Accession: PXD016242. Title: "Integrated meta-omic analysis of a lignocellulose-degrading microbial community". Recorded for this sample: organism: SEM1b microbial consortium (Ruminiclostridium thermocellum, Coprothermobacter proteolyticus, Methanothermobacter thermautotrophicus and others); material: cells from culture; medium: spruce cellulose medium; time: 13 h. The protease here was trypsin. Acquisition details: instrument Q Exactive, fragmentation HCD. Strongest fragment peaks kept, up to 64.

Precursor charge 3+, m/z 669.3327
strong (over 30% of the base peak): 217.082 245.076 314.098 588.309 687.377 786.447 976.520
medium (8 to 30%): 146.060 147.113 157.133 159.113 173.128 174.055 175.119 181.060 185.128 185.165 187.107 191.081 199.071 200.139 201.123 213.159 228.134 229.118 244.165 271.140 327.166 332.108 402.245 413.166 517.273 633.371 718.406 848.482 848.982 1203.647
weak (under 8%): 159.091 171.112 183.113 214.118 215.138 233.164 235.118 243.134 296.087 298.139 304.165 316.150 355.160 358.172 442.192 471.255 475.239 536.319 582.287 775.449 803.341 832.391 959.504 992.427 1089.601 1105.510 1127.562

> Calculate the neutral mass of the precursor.
With 1.00728 as the proton mass, (m/z − 1.00728) × 3 = 2004.976 Da.

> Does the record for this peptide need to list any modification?
Yes, this peptide carries oxidation to kynurenine on W11.

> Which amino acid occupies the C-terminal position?
Arginine, written R.

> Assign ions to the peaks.
mz,ion
175.119,y1 +R
402.245,y3 +NI
517.273,y4 +D
588.309,y5 +A
687.377,y6 +V
786.447,y7 +V
976.520,y8 +W[+3.9949]
1089.601,y9 +L
1203.647,y10 +N
245.076,b2 +DE
332.108,b3 +S
803.341,b8
314.098,b3-H2O
413.166,b4-H2O
217.082,a2
159.113,internal SV-CO
171.112,internal VA
187.107,internal SV
200.139,internal NL-CO
201.123,internal VE-CO
214.118,internal VN
228.134,internal NL
229.118,internal VE
271.140,internal GVN
298.139,internal ESV-H2O
304.165,internal LW[+3.9949]
316.150,internal ESV
358.172,internal SGVN
159.091,imm W

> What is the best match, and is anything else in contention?
DESVESGVNLW[+3.9949]VVADNIR
Posterior probability: 0.90
Also possible: none in contention

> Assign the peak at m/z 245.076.
The peak at m/z 245.076 is b2: the first 2 residues (DE), charge 1+.